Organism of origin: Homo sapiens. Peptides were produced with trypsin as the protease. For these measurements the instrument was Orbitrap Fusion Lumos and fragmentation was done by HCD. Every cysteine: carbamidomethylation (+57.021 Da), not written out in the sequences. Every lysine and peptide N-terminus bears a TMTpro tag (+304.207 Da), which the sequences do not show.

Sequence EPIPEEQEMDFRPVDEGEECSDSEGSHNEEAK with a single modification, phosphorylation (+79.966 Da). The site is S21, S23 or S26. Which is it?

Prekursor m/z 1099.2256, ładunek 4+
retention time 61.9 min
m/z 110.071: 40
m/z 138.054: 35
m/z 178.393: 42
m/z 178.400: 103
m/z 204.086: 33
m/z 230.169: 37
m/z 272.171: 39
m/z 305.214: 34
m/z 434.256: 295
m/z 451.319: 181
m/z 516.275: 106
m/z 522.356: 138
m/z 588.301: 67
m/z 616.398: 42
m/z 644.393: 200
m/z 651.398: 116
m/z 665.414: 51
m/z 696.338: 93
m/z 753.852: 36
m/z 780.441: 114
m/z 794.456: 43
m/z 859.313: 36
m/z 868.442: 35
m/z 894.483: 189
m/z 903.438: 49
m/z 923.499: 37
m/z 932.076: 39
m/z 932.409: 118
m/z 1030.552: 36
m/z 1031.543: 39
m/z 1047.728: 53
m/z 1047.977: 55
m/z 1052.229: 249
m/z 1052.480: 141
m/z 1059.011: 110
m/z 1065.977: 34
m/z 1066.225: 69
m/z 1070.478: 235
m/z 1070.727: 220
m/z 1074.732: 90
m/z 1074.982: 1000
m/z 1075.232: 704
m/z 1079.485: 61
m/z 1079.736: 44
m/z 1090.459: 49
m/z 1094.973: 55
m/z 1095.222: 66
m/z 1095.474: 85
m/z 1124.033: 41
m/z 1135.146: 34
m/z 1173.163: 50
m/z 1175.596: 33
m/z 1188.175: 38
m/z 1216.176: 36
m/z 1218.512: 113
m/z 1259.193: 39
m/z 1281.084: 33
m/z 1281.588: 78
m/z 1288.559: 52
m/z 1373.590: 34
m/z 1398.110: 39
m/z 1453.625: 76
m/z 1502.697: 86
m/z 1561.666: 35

The site is S21, and the peptide is written EPIPEEQEMDFRPVDEGEECS(+79.97)DSEGSHNEEAK. The ion evidence from y_10++ at 696.338 and y_11++ at 753.852 matches a modified S21 and not a modification on S23. Ion evidence (y_8++ at 588.301, y_10++ at 696.338 and y_11++ at 753.852) fits S21, not S26.

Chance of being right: 0.95
Matched peaks:
110.071 imm(H)
305.214 tag ion
434.256 b_1
451.319 y_1
516.275 y_6++
522.356 y_2
588.301 y_8++
616.398 a_3
644.393 b_3
651.398 y_3
696.338 y_10++
753.852 y_11++
780.441 y_4
894.483 y_5
903.438 b_12++
1031.543 y_6
1059.011 b_15++
1074.732 precursor-H3PO4++++
1090.459 y_17-H3PO4++
1094.973 precursor-NH3++++
1095.222 precursor-NH3++++ iso1
1095.474 precursor-NH3++++ iso2
1175.596 y_8
1281.084 b_19++
1281.588 b_19++ iso1
1502.697 b_10